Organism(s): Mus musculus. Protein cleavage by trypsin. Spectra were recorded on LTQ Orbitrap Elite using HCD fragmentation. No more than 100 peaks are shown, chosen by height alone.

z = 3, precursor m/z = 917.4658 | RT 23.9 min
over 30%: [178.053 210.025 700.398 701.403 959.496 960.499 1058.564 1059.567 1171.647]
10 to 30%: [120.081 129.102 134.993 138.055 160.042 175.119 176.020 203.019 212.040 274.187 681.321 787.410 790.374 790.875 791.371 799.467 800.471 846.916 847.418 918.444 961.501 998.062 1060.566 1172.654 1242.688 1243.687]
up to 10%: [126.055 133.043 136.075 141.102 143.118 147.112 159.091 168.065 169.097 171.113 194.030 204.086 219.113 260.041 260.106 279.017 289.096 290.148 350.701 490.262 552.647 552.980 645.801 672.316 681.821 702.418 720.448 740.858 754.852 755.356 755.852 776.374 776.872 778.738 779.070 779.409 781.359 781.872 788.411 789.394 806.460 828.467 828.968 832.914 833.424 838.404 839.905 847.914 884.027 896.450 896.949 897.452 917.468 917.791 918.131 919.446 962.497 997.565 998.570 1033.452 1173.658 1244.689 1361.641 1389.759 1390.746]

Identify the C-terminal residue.
The residue is arginine (R).

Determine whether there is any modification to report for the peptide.
Yes, the peptide is modified: carbamidomethylation on C4 and carbamidomethylation on C17.

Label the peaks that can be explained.
175.12 y1; 274.19 y2; 490.26 y4; 700.40 y6; 350.70 y6++; 799.47 y7; 959.50 y8; 1058.56 y9; 1171.65 y10; 1242.69 y11; 1389.76 y12; 171.11 b2; 789.39 b7; 1033.45 b9; 645.80 b11++; 1361.64 b12; 681.32 b12++; 754.85 b13++; 790.37 b14++; 846.92 b15++; 896.45 b16++; 672.32 b12-H2O++; 838.40 b15-NH3++; 143.12 a2; 917.47 p+++; 219.11 int(AF); 260.11 int(VC(cam)); 289.10 int(C(cam)Q); 290.15 int(AFA); 120.08 Imm-F; 133.04 Imm-C(cam); 681.82 b12++ isotope; 701.40 y6 isotope; 755.36 b13++ isotope; 755.85 b13++ 2nd isotope; 790.88 b14++ isotope; 791.37 b14++ 2nd isotope; 800.47 y7 isotope; 847.42 b15++ isotope; 847.91 b15++ 2nd isotope; 896.95 b16++ isotope; 897.45 b16++ 2nd isotope; 960.50 y8 isotope; 961.50 y8 2nd isotope; 962.50 y8 3rd isotope; 1059.57 y9 isotope; 1060.57 y9 2nd isotope; 1172.65 y10 isotope; 1173.66 y10 2nd isotope; 1243.69 y11 isotope; 1244.69 y11 2nd isotope

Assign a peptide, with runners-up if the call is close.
{"IGTC(cam)QTKEDKEAFAIVC(cam)VPLSEVR": "high"}

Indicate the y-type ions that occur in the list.
y1, y2, y4, y6, y7, y8, y9, y10, y11 and y12.

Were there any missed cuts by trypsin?
Total missed: 2 (after K7 and K10).

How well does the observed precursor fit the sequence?
Referenced to the computed m/z of 917.4666, the error is -0.8 ppm.

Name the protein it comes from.
Inositol 1,4,5-trisphosphate-gated calcium channel ITPR2 (Itpr2, Q9Z329), residues 417 to 440.